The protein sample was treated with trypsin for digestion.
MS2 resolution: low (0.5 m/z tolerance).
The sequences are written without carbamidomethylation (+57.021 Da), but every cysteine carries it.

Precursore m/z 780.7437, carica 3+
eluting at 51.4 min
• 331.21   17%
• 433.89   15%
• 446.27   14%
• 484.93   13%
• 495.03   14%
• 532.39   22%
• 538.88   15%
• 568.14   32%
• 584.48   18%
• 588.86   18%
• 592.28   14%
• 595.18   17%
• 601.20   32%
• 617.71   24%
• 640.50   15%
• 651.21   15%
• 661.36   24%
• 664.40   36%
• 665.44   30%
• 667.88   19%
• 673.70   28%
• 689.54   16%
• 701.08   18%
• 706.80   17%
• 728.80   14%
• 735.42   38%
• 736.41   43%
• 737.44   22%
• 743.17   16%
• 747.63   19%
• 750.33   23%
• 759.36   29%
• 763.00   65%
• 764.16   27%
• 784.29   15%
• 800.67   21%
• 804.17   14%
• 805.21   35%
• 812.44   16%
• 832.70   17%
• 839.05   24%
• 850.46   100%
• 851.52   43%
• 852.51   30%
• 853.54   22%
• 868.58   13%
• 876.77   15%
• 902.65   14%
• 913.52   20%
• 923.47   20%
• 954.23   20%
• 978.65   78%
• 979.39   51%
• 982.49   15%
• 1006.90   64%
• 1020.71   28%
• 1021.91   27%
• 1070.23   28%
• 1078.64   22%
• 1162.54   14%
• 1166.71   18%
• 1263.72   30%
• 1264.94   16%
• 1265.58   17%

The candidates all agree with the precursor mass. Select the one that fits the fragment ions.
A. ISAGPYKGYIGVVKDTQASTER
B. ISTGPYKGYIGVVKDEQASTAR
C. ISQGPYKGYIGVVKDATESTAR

Answer: C
Matches (b and y ions) = 8 for A, 6 for B and 15 for C.

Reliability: very strong
Fragment annotation: {"y11²⁺": 588.86, "y12²⁺": 617.71, "y6": 664.40, "y7": 735.42, "y15²⁺": 784.29, "b16²⁺ or y16-H2O²⁺": 839.05, "y8": 850.46, "y8 isotope": 851.52, "b18²⁺": 954.23, "y19²⁺": 1006.90, "b12": 1263.72}